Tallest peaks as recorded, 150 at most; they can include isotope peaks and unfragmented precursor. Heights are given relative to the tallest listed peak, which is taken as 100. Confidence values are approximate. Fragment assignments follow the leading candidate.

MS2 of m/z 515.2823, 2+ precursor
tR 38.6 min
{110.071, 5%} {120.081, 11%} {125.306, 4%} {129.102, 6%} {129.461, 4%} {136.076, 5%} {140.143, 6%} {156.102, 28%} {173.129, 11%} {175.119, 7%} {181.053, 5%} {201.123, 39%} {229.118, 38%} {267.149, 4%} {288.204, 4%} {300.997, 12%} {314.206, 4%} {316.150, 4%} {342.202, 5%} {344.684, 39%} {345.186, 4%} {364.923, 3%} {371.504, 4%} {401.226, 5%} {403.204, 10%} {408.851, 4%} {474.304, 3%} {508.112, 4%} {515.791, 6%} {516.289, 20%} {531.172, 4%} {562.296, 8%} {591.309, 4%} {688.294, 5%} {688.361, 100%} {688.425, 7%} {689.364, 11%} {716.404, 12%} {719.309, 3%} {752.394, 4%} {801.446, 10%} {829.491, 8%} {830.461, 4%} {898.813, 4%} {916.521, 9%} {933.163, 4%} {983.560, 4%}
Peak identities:
- y1 +R, 175.119
- y4 +SK[Lactyl]E, 591.309
- y5 +P, 688.361
- y5^2, 344.684
- y6 +L, 801.446
- y6^2, 401.226
- b2 +DL, 229.118
- b3 +L, 342.202
- a2, 201.123
- a3, 314.206
- y5^2 13C, 345.186
- y5 13C, 689.364
Likeliest peptide: DLLPSK[Lactyl]ER, high
Mods: lactylation on K6; Molecular formula: C44H76N12O16; Calculated monoisotopic mass: 1028.5502 Da; Mass error: -0.2 ppm; Share of listed intensity explained: 53%; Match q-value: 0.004; Measured neutral mass: 1028.550 Da; Residues whose order the peaks leave open: D1-L2, S5-E7

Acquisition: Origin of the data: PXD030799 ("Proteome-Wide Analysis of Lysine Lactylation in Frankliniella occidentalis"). Sample: Frankliniella sp. BIOUG14947-G11. Whole thrips ground in liquid nitrogen, urea lysis, TCA precipitation, trypsin digestion, anti-L-lactyllysine antibody immunoaffinity enrichment; nanoLC reversed-phase C18, 60 min gradient, Orbitrap data-dependent MS/MS (HCD). Conditions of this sample: material: whole insect; extract: anti-lactyllysine immunoaffinity enrichment. Digest: trypsin. Spectra from Q Exactive HF, fragmentation method HCD.